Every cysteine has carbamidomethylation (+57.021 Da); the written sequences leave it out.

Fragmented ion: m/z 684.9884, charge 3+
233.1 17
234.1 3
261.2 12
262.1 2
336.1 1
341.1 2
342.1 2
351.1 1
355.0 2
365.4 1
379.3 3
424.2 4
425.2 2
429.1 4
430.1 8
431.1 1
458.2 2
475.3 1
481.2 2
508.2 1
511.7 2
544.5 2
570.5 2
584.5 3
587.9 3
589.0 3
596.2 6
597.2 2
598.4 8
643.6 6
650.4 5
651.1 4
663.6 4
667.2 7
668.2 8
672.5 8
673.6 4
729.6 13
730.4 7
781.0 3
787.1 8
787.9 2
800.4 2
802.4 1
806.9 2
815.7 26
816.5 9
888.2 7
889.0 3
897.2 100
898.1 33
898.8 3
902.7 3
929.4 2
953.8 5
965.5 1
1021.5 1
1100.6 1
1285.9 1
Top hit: FLYGDGN(+0.98)GKGDNDN(+0.98)GLGPLK
Probability correct: 0.55
Could also be: FLYGDGNGKGDN(+0.98)DN(+0.98)GLGPLK 0.20; FLYGDGN(+0.98)GKGDN(+0.98)DNGLGPLK 0.10
Too few site-determining ions to place the modification firmly.
Organism: Saccharomyces cerevisiae | Measured neutral mass: 2051.943 Da
Fragment ions for the first candidate: 233.1 [a2]; 261.2 [b2]; 424.2 [b3]; 425.2 [b3 iso1]; 584.5 [y6]; 596.2 [b5]; 597.2 [b5 iso1]; 598.4 [y18^3]; 643.6 [y13^2]; 729.6 [y15^2]; 787.1 [y16^2]; 815.7 [y17^2]; 897.2 [y18^2]; 1100.6 [y11]

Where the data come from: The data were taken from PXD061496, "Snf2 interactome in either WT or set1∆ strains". The analysed material came from Saccharomyces cerevisiae. Recorded for this sample: material: Snf2-GFP affinity purification; extract: GFP nanobody pull-down, in-gel trypsin digest. The digestion used trypsin. MS used: Orbitrap Fusion. Fragment m/z values are accurate only to about 0.5.